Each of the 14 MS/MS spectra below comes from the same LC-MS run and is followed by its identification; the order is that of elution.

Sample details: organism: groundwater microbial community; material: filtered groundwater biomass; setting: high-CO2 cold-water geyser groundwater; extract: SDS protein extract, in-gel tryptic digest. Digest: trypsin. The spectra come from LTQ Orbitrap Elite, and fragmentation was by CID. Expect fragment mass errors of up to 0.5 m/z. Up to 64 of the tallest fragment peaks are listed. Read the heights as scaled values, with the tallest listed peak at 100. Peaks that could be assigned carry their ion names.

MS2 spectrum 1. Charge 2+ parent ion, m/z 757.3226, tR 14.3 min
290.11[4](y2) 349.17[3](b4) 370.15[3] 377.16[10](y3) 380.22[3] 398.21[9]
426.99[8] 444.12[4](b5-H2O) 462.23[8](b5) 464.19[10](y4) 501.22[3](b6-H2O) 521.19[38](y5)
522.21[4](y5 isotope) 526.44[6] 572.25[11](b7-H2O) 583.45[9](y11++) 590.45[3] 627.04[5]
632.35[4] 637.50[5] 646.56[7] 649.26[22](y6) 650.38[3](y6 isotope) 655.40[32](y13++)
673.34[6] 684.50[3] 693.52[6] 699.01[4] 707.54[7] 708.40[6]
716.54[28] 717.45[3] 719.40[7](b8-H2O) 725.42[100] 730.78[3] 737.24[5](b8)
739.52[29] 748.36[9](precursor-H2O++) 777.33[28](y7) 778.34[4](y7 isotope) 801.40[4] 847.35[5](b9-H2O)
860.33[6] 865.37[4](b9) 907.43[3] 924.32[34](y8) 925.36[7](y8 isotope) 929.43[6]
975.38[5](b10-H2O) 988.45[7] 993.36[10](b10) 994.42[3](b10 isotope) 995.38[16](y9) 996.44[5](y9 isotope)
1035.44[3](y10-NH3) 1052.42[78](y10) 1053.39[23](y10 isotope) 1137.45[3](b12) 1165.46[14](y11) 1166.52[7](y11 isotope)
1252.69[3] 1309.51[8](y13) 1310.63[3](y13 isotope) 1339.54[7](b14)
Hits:
  GM[Oxidation]GSLGAM[Oxidation]QQGSSDR 0.99
Matched intensity: 62%

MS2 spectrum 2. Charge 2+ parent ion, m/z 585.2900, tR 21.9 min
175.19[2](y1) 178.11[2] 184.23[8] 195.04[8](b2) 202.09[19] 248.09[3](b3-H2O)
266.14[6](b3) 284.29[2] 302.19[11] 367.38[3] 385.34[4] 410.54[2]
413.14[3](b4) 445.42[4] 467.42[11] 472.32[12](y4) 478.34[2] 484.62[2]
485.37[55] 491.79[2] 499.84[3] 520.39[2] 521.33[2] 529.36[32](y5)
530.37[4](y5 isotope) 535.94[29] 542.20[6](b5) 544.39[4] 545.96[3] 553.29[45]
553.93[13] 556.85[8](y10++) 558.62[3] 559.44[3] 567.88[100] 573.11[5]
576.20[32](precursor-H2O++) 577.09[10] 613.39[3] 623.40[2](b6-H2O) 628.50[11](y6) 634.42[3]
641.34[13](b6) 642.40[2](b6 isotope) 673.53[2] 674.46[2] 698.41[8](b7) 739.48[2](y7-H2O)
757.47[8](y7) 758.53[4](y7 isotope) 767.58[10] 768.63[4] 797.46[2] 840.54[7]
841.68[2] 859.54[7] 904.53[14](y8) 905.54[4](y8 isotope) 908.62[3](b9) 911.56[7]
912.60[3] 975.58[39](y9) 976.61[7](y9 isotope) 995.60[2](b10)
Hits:
  GHAM[Oxidation]EVGPLSR 0.99
Matched intensity: 37%

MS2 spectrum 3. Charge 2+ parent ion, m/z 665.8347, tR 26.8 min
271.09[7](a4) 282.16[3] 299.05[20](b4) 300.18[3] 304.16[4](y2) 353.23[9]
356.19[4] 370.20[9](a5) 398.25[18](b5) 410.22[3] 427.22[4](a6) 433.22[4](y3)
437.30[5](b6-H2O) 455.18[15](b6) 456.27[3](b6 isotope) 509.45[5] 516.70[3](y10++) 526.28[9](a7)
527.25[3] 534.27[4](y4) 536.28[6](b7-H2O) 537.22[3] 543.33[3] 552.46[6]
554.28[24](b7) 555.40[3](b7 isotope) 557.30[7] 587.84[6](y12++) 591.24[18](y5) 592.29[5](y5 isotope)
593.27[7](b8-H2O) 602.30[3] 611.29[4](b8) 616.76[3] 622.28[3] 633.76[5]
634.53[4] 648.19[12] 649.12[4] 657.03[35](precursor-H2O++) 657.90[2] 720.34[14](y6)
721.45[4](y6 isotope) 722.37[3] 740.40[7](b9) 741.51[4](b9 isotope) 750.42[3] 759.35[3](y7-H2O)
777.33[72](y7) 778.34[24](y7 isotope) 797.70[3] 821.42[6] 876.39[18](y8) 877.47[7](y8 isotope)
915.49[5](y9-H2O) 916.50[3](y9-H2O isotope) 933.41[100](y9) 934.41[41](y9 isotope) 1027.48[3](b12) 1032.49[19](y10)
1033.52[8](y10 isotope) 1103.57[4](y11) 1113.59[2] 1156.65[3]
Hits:
  VGAAVGVGEGTEER 0.99
Matched intensity: 84%

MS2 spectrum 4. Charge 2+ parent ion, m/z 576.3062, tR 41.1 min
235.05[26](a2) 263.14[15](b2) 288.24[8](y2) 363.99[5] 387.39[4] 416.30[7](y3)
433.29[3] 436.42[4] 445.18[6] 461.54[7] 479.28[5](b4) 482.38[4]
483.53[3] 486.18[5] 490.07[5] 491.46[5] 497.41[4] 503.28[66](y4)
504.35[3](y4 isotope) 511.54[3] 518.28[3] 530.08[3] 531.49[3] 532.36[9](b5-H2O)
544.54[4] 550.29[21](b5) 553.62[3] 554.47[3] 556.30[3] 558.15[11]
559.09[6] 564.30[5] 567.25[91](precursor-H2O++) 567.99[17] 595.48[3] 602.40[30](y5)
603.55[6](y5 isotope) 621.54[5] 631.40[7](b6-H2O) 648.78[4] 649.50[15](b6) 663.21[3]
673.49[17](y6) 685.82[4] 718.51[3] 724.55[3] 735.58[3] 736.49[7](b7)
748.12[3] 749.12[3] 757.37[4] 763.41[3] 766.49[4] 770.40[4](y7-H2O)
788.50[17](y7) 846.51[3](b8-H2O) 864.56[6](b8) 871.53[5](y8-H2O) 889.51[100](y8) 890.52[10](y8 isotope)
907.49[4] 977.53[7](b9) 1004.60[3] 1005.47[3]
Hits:
  YVTDAVSQIR 0.99
Matched intensity: 74%

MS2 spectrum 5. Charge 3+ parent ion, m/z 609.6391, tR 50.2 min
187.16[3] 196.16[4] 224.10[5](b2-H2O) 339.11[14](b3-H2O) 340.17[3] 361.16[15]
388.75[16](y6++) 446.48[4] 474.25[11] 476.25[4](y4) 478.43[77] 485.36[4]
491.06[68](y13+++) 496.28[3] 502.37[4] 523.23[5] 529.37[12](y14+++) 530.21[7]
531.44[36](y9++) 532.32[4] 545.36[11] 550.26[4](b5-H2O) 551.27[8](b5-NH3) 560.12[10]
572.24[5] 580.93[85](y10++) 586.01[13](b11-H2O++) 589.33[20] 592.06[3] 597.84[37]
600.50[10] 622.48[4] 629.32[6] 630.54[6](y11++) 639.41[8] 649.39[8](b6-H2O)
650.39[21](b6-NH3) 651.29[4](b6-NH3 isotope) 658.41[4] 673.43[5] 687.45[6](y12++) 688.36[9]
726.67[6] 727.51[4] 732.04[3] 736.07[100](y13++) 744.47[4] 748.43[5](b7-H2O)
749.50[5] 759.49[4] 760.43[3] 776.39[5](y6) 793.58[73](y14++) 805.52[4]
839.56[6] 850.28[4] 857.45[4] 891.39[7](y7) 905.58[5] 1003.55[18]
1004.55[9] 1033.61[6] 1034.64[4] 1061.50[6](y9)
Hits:
  QLDPNVVGLDHYETAR 0.99
Matched intensity: 58%

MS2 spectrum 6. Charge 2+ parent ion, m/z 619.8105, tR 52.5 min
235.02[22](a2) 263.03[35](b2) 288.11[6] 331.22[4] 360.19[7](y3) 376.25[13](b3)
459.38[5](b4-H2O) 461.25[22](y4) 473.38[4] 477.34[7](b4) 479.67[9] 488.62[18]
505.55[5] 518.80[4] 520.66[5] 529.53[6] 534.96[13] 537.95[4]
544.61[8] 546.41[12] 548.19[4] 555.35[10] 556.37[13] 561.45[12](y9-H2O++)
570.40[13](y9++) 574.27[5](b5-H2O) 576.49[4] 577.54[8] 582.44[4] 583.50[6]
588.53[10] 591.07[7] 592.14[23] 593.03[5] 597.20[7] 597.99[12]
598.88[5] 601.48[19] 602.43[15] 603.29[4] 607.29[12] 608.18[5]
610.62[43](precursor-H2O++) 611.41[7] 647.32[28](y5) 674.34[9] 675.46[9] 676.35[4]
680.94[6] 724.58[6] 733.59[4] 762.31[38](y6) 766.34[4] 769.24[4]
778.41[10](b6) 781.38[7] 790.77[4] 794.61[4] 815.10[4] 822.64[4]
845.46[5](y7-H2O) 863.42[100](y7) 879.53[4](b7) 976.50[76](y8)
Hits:
  VYITDWTNAR 0.99
Matched intensity: 56%

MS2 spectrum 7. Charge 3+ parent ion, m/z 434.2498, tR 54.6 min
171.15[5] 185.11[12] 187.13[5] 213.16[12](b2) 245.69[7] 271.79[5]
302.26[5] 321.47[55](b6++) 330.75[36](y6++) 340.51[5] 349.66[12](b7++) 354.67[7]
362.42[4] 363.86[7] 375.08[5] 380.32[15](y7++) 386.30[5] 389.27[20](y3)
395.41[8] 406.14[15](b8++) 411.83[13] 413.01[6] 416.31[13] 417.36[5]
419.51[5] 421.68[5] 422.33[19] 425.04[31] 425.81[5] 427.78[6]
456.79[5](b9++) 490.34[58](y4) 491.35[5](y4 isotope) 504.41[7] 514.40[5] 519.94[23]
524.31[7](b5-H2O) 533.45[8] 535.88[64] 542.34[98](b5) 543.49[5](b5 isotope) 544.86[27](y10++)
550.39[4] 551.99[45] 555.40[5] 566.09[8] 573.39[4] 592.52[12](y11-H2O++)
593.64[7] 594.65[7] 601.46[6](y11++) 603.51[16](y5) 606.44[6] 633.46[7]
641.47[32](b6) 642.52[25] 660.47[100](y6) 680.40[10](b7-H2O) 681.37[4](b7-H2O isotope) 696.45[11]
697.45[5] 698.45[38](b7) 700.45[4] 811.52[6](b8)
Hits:
  VIAEEVGLTLEK 0.99
Matched intensity: 58%

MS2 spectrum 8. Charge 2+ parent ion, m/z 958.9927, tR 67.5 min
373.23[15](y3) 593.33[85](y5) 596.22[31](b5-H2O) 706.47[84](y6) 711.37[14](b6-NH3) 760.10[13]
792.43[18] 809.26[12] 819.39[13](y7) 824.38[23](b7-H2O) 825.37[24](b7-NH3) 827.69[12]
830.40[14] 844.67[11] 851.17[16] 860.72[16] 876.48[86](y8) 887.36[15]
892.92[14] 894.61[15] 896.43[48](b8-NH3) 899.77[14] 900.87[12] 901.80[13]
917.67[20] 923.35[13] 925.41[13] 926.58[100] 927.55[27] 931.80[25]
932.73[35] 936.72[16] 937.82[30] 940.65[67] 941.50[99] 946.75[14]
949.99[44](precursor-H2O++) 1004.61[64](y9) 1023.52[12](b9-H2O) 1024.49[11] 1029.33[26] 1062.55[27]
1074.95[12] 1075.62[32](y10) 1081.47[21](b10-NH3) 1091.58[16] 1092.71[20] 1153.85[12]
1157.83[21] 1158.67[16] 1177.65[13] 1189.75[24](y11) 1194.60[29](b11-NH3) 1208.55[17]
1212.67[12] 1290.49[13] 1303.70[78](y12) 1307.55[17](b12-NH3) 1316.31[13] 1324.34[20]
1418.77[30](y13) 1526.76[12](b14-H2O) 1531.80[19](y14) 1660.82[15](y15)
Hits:
  QQELDNNAQGILGYVVR 0.99
Matched intensity: 48%

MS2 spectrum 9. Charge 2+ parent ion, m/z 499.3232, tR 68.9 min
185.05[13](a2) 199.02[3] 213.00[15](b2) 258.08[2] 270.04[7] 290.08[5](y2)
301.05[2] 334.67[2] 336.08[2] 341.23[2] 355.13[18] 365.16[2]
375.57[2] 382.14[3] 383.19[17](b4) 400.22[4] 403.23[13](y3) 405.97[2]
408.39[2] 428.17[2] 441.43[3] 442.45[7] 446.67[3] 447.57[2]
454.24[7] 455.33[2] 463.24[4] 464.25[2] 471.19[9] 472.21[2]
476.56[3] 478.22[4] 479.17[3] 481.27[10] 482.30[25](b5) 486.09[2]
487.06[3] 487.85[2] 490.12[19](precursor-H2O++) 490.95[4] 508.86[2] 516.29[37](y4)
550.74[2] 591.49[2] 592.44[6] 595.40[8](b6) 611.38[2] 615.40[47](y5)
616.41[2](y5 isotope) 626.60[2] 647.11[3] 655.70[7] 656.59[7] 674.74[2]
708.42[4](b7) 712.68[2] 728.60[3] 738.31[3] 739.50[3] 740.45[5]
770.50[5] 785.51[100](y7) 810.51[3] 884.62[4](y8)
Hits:
  LVGLVLLDR 0.99
Matched intensity: 62%

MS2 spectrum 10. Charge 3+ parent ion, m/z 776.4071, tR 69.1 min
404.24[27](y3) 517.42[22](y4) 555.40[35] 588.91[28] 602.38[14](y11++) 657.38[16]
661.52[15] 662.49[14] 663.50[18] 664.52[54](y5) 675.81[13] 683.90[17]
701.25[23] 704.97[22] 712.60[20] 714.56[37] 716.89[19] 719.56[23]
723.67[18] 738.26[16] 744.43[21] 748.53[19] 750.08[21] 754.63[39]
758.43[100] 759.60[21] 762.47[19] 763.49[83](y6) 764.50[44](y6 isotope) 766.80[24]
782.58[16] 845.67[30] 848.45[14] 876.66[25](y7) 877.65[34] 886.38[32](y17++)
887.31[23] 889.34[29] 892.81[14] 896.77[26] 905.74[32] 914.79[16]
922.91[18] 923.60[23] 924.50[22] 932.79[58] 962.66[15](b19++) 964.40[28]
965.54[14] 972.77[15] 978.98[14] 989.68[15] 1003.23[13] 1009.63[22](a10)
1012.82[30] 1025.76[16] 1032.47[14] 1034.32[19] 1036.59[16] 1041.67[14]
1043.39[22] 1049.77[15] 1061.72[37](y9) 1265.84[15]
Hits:
  LQQDAAAPEISAAGQLVM[Oxidation]LTQR 0.99
Matched intensity: 24%

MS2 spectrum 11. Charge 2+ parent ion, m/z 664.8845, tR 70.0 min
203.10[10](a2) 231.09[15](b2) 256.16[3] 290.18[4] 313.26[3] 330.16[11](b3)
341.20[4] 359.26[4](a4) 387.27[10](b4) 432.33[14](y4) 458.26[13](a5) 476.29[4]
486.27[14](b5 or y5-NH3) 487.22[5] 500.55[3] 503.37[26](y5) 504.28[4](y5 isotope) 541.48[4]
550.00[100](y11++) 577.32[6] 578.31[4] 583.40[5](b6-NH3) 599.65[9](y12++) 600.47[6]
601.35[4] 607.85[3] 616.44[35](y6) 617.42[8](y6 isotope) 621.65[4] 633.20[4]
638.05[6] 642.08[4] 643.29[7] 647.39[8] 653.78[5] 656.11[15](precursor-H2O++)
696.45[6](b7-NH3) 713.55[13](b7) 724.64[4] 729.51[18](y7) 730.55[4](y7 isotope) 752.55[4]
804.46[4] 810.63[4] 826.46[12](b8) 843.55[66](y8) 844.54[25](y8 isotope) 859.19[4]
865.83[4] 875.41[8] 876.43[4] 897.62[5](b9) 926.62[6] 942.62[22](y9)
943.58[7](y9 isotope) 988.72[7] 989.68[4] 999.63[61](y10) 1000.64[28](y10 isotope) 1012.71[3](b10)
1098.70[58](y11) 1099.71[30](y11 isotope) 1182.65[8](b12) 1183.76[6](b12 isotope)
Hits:
  MVVGVNILADAVK 0.99
Matched intensity: 82%

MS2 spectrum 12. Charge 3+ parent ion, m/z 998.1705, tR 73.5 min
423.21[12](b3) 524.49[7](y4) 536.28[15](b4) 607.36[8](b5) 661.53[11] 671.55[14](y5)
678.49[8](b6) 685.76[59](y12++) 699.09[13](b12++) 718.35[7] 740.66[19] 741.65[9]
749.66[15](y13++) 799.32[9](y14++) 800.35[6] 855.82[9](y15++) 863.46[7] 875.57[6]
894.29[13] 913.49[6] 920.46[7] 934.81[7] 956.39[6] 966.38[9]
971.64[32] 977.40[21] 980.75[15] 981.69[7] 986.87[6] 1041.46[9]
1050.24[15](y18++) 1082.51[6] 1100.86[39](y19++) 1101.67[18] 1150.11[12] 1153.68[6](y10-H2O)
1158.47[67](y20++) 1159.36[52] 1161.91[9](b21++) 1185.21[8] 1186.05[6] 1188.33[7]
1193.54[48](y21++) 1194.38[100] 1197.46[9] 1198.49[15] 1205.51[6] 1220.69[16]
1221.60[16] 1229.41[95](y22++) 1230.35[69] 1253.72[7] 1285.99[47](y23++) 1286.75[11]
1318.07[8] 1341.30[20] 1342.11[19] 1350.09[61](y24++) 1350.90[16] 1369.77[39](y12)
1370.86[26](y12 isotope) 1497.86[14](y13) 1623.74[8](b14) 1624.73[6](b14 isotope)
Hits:
  FM[Oxidation]QLAADTNM[Oxidation]QLVQPTTASQIFHVLR 0.99
Matched intensity: 51%

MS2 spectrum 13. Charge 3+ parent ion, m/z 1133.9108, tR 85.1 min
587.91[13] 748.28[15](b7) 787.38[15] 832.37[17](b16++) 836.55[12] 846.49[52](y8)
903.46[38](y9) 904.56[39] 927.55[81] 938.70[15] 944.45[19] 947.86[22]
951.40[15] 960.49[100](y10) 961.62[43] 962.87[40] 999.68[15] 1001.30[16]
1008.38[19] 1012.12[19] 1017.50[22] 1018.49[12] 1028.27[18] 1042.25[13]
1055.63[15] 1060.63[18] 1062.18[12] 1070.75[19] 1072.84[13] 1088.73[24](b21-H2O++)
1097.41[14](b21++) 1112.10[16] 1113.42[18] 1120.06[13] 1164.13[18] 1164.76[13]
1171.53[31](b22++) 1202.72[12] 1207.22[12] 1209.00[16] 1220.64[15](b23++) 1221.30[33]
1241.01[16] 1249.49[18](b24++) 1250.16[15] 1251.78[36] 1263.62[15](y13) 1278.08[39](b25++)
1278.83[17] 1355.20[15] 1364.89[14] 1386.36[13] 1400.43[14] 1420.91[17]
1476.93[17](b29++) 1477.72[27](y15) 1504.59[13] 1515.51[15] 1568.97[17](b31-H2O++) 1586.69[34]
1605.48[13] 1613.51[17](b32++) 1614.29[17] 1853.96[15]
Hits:
  ADFALETFGPDADKLAFLVDGFVGGPGMITTAR 0.90
Matched intensity: 33%

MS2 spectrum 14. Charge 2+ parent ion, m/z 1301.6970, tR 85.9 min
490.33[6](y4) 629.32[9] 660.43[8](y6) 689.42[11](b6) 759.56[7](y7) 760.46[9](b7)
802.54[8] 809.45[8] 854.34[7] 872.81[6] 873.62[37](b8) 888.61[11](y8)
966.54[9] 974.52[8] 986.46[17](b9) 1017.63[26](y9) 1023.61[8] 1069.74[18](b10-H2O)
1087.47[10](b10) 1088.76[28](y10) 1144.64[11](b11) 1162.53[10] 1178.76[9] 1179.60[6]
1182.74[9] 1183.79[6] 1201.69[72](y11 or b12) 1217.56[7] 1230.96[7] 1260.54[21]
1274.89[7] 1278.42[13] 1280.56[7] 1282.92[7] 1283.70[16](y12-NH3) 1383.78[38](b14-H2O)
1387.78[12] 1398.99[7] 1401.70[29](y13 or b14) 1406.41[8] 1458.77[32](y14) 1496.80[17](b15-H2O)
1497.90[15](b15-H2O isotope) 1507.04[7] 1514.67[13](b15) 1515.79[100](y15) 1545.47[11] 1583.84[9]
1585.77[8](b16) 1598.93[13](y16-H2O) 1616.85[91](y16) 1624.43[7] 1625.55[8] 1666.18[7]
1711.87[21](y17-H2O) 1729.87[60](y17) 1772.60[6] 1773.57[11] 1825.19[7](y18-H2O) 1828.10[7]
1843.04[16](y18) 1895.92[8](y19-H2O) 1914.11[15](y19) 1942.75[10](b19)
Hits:
  AM[Oxidation]LEDIAILTGGTVIAEEVGLTLEK 0.99
Matched intensity: 74%